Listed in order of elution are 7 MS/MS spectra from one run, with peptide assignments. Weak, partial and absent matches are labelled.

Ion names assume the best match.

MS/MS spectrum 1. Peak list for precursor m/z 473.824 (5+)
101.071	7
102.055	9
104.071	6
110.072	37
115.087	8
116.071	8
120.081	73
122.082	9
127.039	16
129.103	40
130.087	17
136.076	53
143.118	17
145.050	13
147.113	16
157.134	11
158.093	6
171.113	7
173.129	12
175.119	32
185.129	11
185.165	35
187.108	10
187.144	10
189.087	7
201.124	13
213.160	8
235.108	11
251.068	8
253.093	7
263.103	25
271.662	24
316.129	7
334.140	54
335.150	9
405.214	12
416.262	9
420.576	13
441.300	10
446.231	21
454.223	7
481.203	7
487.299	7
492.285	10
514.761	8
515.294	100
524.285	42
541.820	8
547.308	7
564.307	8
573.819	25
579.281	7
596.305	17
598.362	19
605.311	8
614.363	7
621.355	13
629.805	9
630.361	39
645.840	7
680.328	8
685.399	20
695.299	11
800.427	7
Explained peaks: 175.12 = y1 +R; 271.66 = y4++ +NRP; 446.23 = y7++ +PHD; 514.76 = y8++ +H; 579.28 = y9++ +E; 629.81 = y10++ +T; 680.33 = y11++ +T; 481.20 = b4; 695.30 = b6 +VD; 158.09 = y1-NH3; 201.12 = a2; 102.06 = imm(E); 110.07 = imm(H); 120.08 = imm(F); 136.08 = imm(Y)
Peptide call: LDHDVDYFTTEHPHDNRPR isolated at M+1 (0.99)

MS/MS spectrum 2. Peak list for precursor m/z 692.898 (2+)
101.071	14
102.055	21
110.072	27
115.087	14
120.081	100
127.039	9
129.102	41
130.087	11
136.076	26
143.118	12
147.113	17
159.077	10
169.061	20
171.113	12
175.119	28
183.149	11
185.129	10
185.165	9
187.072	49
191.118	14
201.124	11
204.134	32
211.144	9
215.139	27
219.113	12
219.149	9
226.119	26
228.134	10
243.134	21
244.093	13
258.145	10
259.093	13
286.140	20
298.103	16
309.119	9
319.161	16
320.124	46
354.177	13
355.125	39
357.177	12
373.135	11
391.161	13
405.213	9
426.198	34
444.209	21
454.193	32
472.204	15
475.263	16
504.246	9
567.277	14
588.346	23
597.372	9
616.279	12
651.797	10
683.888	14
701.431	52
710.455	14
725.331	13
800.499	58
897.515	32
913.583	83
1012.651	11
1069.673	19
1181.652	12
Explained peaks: 147.11 = y1 +K; 204.13 = y2 +G; 319.16 = y3 +N(deam); 475.26 = y4 +R; 588.35 = y5 +L; 701.43 = y6 +L; 800.50 = y7 +V; 913.58 = y8 +L; 1012.65 = y9 +V; 1069.67 = y10 +G; 187.07 = b2 +EG; 373.14 = b4 +EG; 472.20 = b5 +V; 1181.65 = b11; 129.10 = y1-H2O; 130.09 = y1-NH3; 169.06 = b2-H2O; 298.10 = b3-H2O; 355.13 = b4-H2O; 454.19 = b5-H2O; 567.28 = b6-H2O; 102.06 = a1; 159.08 = a2; 444.21 = a5; 683.89 = parent-H2O++; 244.09 = int(GEG); 286.14 = int(EGV)
Peptide call: EGEGVLVLLRN(deam)GK (0.99)

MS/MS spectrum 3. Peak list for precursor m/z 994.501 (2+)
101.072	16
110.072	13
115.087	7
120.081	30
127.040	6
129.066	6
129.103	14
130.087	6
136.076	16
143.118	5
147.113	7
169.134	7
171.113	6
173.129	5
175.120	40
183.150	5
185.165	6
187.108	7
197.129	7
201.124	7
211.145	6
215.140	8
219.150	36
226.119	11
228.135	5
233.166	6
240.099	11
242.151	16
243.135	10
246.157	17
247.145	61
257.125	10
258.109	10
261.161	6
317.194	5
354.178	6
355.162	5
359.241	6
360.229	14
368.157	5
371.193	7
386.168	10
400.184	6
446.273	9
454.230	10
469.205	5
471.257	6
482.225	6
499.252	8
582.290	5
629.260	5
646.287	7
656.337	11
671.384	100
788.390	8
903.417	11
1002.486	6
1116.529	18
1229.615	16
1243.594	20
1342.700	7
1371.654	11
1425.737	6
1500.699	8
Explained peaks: 175.12 = y1 +R; 246.16 = y2 +A; 317.19 = y3 +A; 788.39 = y7; 903.42 = y8 +D; 1002.49 = y9 +V; 1116.53 = y10 +N; 1229.62 = y11 +I; 1342.70 = y12 +I; 171.11 = b2 +IG; 400.18 = b4 +DN; 499.25 = b5 +V; 646.29 = b6 +M(ox); 656.34 = y6-NH3; 1425.74 = y13-CH4SO; 482.23 = b5-NH3; 582.29 = b6-CH4SO; 629.26 = b6-NH3; 143.12 = a2; 471.26 = a5; 386.17 = int(GDNV); 101.07 = imm(Q)
Peptide call: IGDNVM(ox)IINVDN(deam)VQEAAR (0.65); or IGDNVM(ox)IINVDNVQ(deam)EAAR (0.30)
These differ only in where the modification sits.

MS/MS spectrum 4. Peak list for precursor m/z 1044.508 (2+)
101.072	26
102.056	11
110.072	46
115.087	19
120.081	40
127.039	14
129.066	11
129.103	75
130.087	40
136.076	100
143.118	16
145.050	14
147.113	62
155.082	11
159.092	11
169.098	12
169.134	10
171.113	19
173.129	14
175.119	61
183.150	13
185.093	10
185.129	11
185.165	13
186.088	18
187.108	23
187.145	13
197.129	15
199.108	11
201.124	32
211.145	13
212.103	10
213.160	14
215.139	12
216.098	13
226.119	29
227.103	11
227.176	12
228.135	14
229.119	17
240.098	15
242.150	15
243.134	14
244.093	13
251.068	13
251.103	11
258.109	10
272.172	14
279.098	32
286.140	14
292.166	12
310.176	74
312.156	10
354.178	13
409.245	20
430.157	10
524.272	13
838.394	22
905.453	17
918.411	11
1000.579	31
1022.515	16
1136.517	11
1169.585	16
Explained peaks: 147.11 = y1 +K; 310.18 = y2 +Y; 409.25 = y3 +V; 524.27 = y4 +D; 838.39 = y7 +ANE; 1022.52 = y9 +AI; 1169.59 = y10 +F; 279.10 = b2 +YD; 918.41 = b9; 1136.52 = b11 +FA; 129.10 = y1-H2O; 130.09 = y1-NH3; 292.17 = y2-H2O; 251.10 = a2; 186.09 = int(GAG); 242.15 = int(IGA); 286.14 = int(DIG); 430.16 = int(ANED); 102.06 = imm(E); 110.07 = imm(H); 120.08 = imm(F); 136.08 = imm(Y)
Peptide call: YDIGAGFGHFAIANEDVYK isolated at M+1 (0.99)

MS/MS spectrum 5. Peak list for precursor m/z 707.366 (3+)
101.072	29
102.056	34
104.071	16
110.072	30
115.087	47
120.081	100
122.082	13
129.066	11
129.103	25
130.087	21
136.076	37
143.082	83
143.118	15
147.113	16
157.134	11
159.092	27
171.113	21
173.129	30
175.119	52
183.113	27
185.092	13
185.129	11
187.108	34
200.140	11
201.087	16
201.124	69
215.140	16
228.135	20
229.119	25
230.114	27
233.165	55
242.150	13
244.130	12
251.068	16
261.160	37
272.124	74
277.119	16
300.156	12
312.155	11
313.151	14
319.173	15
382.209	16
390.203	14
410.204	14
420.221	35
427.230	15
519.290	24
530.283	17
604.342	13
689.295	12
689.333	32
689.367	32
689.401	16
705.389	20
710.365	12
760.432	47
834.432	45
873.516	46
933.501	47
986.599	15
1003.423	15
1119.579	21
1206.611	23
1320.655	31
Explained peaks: 175.12 = y1 +R; 319.17 = y3 +SG; 420.22 = y4 +T; 519.29 = y5 +V; 705.39 = y6 +K(cm); 834.43 = y7 +E; 933.50 = y8 +V; 1119.58 = y9 +W; 1206.61 = y10 +S; 1320.66 = y11 +N; 710.37 = y12++ +V; 143.08 = b2 +AA; 272.12 = b3 +E; 115.09 = a2; 244.13 = a3; 300.16 = int(AEV); 101.07 = imm(Q); 102.06 = imm(E); 159.09 = imm(W)
Peptide call: AAEVTTQVNSWVEK(cm)VTSGR (0.75)

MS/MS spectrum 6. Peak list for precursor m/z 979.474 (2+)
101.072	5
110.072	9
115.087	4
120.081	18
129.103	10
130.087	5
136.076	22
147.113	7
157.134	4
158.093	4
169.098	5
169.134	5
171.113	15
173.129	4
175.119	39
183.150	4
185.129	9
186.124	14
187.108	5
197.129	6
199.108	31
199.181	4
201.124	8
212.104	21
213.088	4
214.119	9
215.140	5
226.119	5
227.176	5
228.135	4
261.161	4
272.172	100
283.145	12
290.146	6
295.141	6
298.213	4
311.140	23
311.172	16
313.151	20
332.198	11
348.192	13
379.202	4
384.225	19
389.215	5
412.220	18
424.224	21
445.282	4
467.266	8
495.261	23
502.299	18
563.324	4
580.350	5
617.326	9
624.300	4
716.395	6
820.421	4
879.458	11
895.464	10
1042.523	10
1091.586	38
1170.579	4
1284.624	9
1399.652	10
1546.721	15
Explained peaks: 175.12 = y1 +R; 290.15 = y2 +N(deam); 389.22 = y3 +V; 502.30 = y4 +L; 617.33 = y5 +D; 716.40 = y6 +V; 879.46 = y7 +Y; 1042.52 = y8 +Y; 1170.58 = y9 +Q; 1284.62 = y10 +N; 1399.65 = y11 +D; 1546.72 = y12 +F; 199.11 = b2 +TP; 313.15 = b3 +N; 412.22 = b4 +V; 158.09 = y1-NH3; 295.14 = b3-H2O; 171.11 = a2; 384.23 = a4; 311.17 = int(PNV); 101.07 = imm(Q); 120.08 = imm(F); 136.08 = imm(Y)
Peptide call: TPNVFDNQYYVDLVN(deam)R (0.99)

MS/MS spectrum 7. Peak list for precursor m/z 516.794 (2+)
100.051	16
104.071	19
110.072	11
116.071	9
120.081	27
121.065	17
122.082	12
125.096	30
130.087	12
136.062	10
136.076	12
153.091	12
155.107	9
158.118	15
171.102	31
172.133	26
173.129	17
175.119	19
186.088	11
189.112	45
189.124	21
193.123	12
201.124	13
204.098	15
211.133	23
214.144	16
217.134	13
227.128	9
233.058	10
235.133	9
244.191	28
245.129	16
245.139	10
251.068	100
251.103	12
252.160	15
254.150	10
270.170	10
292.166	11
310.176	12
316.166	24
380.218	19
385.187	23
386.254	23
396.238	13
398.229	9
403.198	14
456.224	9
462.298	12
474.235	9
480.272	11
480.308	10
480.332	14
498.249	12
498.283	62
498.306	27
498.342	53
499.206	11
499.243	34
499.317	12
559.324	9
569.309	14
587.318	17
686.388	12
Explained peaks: 189.12 = y2 +IG; 316.17 = b3 +APF; 474.24 = b5 +AS; 587.32 = b6 +I; 686.39 = b7 +V; 456.22 = b5-H2O; 569.31 = b6-H2O; 559.32 = a6; 120.08 = imm(F)
Peptide call: APFASIVASIG (0.85)

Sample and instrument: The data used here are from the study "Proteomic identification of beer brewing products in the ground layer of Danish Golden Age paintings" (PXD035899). Conditions of this sample: material: painting ground layer (canvas). The enzyme used for digestion was trypsin. Measured on Q Exactive HF (HCD).